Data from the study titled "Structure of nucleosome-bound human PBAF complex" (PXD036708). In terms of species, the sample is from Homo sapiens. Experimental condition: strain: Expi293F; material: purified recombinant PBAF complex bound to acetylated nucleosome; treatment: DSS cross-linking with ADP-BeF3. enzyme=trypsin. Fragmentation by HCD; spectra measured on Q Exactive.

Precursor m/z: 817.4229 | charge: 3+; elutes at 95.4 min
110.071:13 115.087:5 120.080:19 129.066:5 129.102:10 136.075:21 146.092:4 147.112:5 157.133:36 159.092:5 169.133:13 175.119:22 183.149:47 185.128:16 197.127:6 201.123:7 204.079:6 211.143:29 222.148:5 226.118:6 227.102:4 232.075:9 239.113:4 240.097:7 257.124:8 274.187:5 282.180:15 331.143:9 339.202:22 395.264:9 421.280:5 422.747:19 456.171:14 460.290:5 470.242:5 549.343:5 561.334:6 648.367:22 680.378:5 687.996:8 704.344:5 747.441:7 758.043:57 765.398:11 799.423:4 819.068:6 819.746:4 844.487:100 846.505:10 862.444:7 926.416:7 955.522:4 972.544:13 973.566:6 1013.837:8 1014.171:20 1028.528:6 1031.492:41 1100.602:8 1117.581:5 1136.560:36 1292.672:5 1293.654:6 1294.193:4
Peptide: AIPLPIQM(diox)YYQQQPVSTSVVR
ID confidence: 80%
Neutral mass: 2449.247 Da
Peaks accounted for: 136.075 immonium Y; 157.133 a2; 175.119 y1; 185.128 b2; 274.187 y2; 282.180 b3; 339.202 int. PIQ; 395.264 b4; 421.280 int. IPLP; 422.747 y8^2+; 460.290 y4; 561.334 y5; 648.367 y6; 747.441 y7; 844.487 y8; 955.522 y9-NH3; 972.544 y9; 1100.602 y10